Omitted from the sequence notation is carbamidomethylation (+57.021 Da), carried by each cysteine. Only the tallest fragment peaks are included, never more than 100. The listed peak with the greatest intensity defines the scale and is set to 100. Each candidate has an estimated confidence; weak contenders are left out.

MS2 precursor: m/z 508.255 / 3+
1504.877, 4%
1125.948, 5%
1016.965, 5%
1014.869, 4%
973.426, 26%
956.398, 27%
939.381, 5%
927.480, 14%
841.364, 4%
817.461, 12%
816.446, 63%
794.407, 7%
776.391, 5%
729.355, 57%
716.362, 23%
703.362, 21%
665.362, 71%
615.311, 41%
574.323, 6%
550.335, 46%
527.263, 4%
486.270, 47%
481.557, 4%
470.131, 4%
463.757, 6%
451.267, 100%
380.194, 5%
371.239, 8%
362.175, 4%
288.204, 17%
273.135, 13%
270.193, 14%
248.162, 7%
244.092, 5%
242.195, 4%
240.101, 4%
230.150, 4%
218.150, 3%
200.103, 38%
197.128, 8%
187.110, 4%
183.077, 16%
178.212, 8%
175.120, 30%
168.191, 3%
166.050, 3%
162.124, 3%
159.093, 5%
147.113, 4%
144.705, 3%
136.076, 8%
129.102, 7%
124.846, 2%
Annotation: 175.120: y1 +R, 288.204: y2 +L, 451.267: y3 +Y, 550.335: y4 +V, 665.362: y5 +D, 794.407: y6 +E, 270.193: b2 +RI, 371.239: b3 +T, 486.270: b4 +D, 615.311: b5 +E, 729.355: b6 +N, 973.426: b8 +ED, 776.391: y6-H2O, 841.364: b7-NH3, 956.398: b8-NH3, 242.195: a2, 244.092: int EN, 136.076: Imm-Y
Assignment: RITDENEDVYLR
Probability: 0.99
Molecular formula: C64H103N19O24
Calculated monoisotopic mass: 1521.7423 Da
Share of listed intensity explained: 62%
Bond coverage: 10 of 11
Taxon: Trichoplusia ni
Stretches of unproven order: R1-I2

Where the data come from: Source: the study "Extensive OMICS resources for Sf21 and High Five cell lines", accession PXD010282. Organisms in this study: Spodoptera frugiperda and Trichoplusia ni. The sample: strain: High Five; material: cells; extract: tryptic peptides, high pH reversed-phase prefractionated; method: MaxQuant Andromeda peak list, HCD FTMS. The proteins underwent trypsin digestion. The peak lists were processed by MaxQuant, which moves fragments of known charge to their 1+ m/z.